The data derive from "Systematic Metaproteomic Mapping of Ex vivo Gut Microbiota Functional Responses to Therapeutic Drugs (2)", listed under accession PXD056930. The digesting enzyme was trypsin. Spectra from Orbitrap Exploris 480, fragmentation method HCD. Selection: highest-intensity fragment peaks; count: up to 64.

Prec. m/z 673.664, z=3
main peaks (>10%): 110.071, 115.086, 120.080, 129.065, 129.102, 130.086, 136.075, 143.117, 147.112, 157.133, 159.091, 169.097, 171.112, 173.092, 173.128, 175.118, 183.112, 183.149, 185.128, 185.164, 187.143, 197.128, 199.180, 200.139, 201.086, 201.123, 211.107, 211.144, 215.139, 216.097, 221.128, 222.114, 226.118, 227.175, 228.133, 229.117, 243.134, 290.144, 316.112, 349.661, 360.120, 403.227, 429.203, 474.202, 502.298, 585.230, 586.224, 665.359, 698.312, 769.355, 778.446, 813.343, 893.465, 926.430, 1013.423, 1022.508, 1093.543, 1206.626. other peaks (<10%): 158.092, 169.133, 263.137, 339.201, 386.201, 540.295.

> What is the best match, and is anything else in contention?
{"EVPM(+15.99)DPQLAEDIYVLDR": 0.99}

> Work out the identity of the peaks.
y5 665.36, imm(Y) 136.08, a2 201.12, y1 175.12, int PM(+15.99)DPQ 585.23, int PM(+15.99)D 360.12, y4 502.30, y8 1022.51, y7 893.47, y9 1093.54, y6 778.45, y3 403.23, b2 229.12, b7 813.34, int PQ 226.12, int PM(+15.99)DPQL 698.31, int LA 185.13, y2 290.14, int AED 316.11, int LA-CO 157.13, int VP 197.13, int AE 201.09, y10 1206.63, int AE-CO 173.09, y4-NH3++ 243.13, b8 926.43, b2-H2O 211.11, int PQL 339.20, int YV 263.14, y1-NH3 158.09, int VP-CO 169.13, y3-NH3 386.20